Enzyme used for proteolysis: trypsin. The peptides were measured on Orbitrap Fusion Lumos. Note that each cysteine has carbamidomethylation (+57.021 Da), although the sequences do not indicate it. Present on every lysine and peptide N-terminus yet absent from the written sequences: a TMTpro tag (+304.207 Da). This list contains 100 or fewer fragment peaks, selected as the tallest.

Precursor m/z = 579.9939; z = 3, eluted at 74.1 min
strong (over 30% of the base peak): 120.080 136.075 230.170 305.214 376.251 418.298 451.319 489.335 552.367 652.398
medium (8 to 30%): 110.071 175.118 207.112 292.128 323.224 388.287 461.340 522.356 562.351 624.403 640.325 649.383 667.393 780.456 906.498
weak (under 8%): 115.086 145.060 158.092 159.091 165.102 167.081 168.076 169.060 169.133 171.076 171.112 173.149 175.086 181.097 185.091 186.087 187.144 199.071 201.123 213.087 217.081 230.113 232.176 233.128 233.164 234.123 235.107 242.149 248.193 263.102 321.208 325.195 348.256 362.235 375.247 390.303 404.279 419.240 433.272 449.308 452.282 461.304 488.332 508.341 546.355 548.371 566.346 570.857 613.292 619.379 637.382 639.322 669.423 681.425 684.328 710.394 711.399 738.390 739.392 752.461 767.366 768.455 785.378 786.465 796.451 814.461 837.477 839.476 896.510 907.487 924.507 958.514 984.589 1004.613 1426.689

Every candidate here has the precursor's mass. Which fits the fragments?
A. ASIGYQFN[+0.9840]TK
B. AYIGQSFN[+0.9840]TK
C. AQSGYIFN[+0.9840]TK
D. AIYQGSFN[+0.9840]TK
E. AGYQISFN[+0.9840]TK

The answer is D. The b and y ions that match come to 7 for A, 8 for B, 6 for C, 11 for D and 8 for E.

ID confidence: 0.99
Peak annotations: {"120.080": "imm. F", "136.075": "imm. Y", "145.060": "internal-GS", "158.092": "internal-QG-CO", "186.087": "internal-QG", "199.071": "internal-N[+0.9840]T-H2O", "207.112": "internal-SF-CO", "217.081": "internal-N[+0.9840]T", "235.107": "internal-SF", "263.102": "internal-FN[+0.9840]", "292.128": "internal-YQ", "305.214": "whole tag", "325.195": "y3-H2O 2+", "348.256": "a1", "376.251": "b1", "451.319": "y1", "461.340": "a2", "489.335": "b2", "552.367": "y2", "624.403": "a3", "649.383": "y3-H2O", "652.398": "b3", "667.393": "y3", "752.461": "a4", "780.456": "b4", "796.451": "y4-H2O", "814.461": "y4", "837.477": "b5", "896.510": "a6", "906.498": "b6-H2O", "907.487": "b6-NH3", "924.507": "b6", "958.514": "y6"}